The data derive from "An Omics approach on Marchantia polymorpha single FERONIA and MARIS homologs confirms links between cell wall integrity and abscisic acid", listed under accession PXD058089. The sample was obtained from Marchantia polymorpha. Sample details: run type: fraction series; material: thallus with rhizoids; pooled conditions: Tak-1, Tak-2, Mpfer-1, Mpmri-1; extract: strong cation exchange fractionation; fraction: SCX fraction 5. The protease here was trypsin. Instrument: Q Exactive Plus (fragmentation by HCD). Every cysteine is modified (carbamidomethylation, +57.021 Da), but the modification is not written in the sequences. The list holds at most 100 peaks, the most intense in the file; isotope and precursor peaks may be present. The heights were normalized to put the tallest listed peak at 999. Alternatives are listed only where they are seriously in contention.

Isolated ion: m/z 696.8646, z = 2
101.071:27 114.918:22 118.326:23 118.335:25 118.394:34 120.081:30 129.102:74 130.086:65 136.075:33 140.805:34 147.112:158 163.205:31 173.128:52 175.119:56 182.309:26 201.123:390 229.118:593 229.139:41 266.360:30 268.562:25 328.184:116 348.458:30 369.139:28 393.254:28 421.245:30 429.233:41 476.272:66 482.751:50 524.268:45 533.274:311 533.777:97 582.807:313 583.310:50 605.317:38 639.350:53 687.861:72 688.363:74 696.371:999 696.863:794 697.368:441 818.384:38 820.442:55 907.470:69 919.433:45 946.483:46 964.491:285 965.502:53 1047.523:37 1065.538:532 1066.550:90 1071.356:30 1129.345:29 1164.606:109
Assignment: DLVTGSSKEESLK (confidence 99%)
PTMs: none
Elemental formula: C58H101N15O24
Precursor error: +0.2 ppm
Share of listed intensity explained: 75%
Bond coverage: 9 of 12
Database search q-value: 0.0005
Protein: L-threonate dehydrogenase (AXG93_4888s1040, A0A176VKK1)
Protein positions: 1050-1062
Organism: Marchantia polymorpha
Order not fixed by the main ion series: S7-K8, E10-L12
Assigned peaks:
y1-H2O: 129.102
y1-NH3: 130.086
y1: 147.112
a2: 201.123
b2: 229.118
b3: 328.184
b4: 429.233
y4: 476.272
y9++: 482.751
y10-H2O++: 524.268
y10++: 533.274
y10++ iso1: 533.777
y11++: 582.807
y11++ iso1: 583.310
y5: 605.317
y12++: 639.350
parent-H2O++: 687.861
parent-H2O++ iso1: 688.363
parent++: 696.863
parent++ iso1: 697.368
y7: 820.442
y8: 907.470
y9-H2O: 946.483
y9: 964.491
y9 iso1: 965.502
y10-H2O: 1047.523
y10: 1065.538
y10 iso1: 1066.550
y11: 1164.606